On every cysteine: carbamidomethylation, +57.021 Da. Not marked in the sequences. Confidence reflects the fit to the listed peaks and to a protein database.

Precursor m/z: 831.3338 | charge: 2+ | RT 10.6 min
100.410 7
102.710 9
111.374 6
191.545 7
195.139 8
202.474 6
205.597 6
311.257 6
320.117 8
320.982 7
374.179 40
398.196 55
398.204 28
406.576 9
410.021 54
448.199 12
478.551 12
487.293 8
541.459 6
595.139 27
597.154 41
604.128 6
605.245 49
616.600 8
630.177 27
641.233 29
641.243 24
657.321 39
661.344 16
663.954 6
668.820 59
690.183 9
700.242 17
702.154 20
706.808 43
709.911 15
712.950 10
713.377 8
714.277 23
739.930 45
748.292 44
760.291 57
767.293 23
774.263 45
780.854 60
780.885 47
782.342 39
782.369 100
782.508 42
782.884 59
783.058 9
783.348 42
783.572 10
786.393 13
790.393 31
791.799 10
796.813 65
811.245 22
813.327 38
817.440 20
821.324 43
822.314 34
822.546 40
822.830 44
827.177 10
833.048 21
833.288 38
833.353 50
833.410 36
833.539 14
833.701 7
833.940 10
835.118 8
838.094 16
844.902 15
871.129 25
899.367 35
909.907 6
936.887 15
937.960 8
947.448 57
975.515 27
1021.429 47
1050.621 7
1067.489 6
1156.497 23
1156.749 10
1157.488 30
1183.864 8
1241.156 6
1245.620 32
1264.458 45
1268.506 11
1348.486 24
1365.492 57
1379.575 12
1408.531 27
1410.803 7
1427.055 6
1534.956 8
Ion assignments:
1021.43: y8
1264.46: y9
1365.49: y10
398.20: b4
641.23: b5
1348.49: y10-NH3
782.34: p-H3PO4 2+
822.31: p-H2O 2+
Proposed sequence: APQTY[+79.9663]EKEEDEDK (0.90)
Modifications: phosphorylation on Y5
Precursor error: +1.5 ppm
Matched intensity: 12%
Bond coverage: 3 of 12
Precursor neutral mass: 1660.653 Da

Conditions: Organism of origin: Homo sapiens. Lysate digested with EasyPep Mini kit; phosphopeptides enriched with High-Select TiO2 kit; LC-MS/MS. The protease here was trypsin.